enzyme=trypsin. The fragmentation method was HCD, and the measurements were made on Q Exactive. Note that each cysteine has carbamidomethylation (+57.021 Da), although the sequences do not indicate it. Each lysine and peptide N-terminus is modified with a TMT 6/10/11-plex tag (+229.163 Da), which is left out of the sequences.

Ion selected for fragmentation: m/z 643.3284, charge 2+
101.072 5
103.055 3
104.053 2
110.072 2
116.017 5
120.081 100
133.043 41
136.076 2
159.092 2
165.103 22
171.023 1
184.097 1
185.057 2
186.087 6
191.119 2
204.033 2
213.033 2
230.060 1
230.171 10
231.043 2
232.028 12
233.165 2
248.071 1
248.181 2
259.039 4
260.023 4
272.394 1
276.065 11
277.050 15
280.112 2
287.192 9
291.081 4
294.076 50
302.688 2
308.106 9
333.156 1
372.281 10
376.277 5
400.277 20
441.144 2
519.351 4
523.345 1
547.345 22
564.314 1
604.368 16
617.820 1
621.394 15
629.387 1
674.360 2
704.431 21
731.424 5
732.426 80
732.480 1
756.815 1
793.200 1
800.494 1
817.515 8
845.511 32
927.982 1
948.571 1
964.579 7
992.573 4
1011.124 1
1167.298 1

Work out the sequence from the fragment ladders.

In neutral form, the 2+ precursor at m/z 643.3284 has a mass of 1284.642 Da.

b ladder, read from the N-terminal end, beginning with a proton (1.007):
b1 287.192: +286.185 = G with the terminal +229.16
b2 400.277: +113.085 = L/I
b3 547.345: +147.068 = F
b4 604.368: +57.023 = G
b5 732.426: +128.058 = Q
b6 845.511: +113.085 = L/I
b7 992.573: +147.062 = F
How far from the last b ion to MH+ minus water? 275.07 = a gap that fits C(+57.02) + D (order open)

Combined: GLFGQLF[275.07]. These steps give only the mass of each gap. L is written for L/I.

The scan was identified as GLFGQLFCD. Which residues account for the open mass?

The gap of 275.07 is C[+57.0215]D, calculated 275.058.
The whole peptide comes to 1284.638 Da, against 1284.642 measured.

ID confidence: confident, 99%
Peaks accounted for: 120.081 imm(F), 732.426 b5, 294.076 y2, 133.043 imm(C(cam)), 845.511 b6, 547.345 b3, 704.431 a5, 400.277 b2, 604.368 b4, 276.065 y2-18, 372.281 a2, 230.171 cleaved tag, 308.106 int FC, 287.192 b1, 817.515 a6, 964.579 a7, 186.087 int GQ, 101.072 imm(Q), 992.573 b7, 519.351 a3, 441.144 y3, 280.112 int FC-28, 333.156 int FGQ